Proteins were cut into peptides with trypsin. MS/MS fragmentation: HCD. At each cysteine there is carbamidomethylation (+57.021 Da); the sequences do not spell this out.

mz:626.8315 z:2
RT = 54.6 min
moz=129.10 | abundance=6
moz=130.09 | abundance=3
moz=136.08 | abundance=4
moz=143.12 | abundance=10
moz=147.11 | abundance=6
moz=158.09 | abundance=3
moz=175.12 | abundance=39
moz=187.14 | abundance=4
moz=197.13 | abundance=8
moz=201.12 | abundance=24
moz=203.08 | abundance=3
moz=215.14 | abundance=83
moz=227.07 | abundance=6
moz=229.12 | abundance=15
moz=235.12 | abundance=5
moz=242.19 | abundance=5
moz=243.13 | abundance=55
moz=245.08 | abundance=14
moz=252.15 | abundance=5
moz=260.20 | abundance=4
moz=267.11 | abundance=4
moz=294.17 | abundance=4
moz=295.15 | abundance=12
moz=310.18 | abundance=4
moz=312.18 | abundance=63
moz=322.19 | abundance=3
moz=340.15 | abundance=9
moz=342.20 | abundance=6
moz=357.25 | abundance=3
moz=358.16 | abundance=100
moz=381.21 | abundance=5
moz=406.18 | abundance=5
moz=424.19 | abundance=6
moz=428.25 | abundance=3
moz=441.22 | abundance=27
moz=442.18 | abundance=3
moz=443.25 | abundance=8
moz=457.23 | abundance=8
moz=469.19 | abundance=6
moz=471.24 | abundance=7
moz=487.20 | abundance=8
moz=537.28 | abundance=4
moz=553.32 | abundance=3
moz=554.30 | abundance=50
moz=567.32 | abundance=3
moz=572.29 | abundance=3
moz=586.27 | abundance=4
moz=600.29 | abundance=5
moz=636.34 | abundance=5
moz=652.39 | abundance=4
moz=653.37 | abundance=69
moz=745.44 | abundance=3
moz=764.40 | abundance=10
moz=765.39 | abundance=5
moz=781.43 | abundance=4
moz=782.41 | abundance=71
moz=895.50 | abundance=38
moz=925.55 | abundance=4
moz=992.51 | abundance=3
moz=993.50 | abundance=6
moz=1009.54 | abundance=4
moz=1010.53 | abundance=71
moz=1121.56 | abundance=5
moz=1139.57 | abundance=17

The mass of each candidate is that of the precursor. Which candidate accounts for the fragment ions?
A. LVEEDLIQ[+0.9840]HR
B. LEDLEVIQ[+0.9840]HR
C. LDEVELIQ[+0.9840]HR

Select B (LEDLEVIQ[+0.9840]HR). Totals of matched b and y ions: 9 for A, 13 for B and 10 for C.

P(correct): 0.99
Peaks accounted for: y1-NH3+ = 158.09; y1+ = 175.12; internal-DL-CO = 201.12; a2+ = 215.14; internal-ED-H2O = 227.07; internal-DL = 229.12; b2+ = 243.13; internal-ED = 245.08; internal-Q[+0.9840]H = 267.11; y2-H2O+ = 294.17; y2-NH3+ = 295.15; y2+ = 312.18; b3-H2O+ = 340.15; internal-LEV = 342.20; b3+ = 358.16; y3-NH3+ = 424.19; y3+ = 441.22; a4+ = 443.25; internal-DLEV = 457.23; b4+ = 471.24; internal-EDLE = 487.20; y4-NH3+ = 537.28; y4+ = 554.30; a5+ = 572.29; b5+ = 600.29; y5-NH3+ = 636.34; y5+ = 653.37; y6-H2O+ = 764.40; y6-NH3+ = 765.39; y6+ = 782.41; y7+ = 895.50; y8-H2O+ = 992.51; y8-NH3+ = 993.50; y8+ = 1010.53; y9-H2O+ = 1121.56; y9+ = 1139.57